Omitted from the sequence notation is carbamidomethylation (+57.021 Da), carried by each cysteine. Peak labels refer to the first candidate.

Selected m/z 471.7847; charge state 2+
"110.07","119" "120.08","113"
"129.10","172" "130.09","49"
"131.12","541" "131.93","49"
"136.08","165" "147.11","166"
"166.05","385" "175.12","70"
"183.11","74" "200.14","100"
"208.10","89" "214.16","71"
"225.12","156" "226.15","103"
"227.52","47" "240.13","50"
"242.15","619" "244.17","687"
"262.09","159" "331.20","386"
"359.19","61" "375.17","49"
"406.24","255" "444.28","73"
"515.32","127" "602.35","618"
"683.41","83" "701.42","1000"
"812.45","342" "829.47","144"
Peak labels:
147.11 → y1
244.17 → y2
331.20 → y3
444.28 → y4
515.32 → y5
602.35 → y6
701.42 → y7
242.15 → b2
129.10 → y1-H2O
130.09 → y1-NH3
226.15 → y2-H2O
683.41 → y7-H2O
812.45 → y8-NH3
406.24 → y8-H2O^2
225.12 → b2-NH3
214.16 → a2
359.19 → internal SALS
Putative peptide: LQVSALSPK - high
Modified residues: none | Monoisotopic mass: 941.5546 Da | Error: +0.3 ppm | Bonds covered: 7 of 8 | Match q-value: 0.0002 | Protein: Mitochondrial carrier protein LEU5 (LEU5, P38702) | Observed mass: 941.555 Da

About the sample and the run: Biological source: Saccharomyces cerevisiae. Recorded for this sample: material: mitochondria. Digestion: trypsin. Instrument | Orbitrap Exploris 480.